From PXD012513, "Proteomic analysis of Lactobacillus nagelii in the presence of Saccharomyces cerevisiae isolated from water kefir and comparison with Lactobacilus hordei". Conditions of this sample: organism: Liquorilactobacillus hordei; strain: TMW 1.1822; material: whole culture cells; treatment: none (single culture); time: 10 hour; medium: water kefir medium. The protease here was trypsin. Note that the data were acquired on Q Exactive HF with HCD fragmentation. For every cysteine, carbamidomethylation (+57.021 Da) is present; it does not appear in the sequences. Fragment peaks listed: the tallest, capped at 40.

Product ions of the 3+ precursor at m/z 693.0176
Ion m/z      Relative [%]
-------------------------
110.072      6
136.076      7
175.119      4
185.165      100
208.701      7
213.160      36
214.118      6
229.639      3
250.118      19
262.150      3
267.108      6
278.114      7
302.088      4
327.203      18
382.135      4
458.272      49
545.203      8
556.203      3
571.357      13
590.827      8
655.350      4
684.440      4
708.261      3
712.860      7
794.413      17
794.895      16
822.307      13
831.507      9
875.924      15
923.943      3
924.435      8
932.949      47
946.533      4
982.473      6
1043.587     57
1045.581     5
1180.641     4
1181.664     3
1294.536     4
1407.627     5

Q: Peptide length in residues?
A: Number of residues: 17.

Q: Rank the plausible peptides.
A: LVNYYDEHPDFIIPVSR - 0.99

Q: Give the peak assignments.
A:
ion	m/z
immonium H	110.072
immonium Y	136.076
y1	175.119
a2	185.165
b2	213.160
VN internal	214.118
y4(2+)	229.639
NY-CO internal	250.118
y2	262.150
EH internal	267.108
NY internal	278.114
b3	327.203
DEH internal	382.135
y4	458.272
NYYD internal	556.203
y5	571.357
y10(2+)	590.827
y11(2+)	655.350
y6	684.440
y12(2+)	712.860
y7	831.507
y14(2+)	875.924
y15-H2O(2+)	923.943
y15-NH3(2+)	924.435
y15(2+)	932.949
y8	946.533
y16(2+)	982.473
y9	1043.587
y10	1180.641

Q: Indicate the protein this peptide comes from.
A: Methionine--tRNA ligase (metG, A0A3Q8C8S7, Liquorilactobacillus hordei), residues 182 to 198.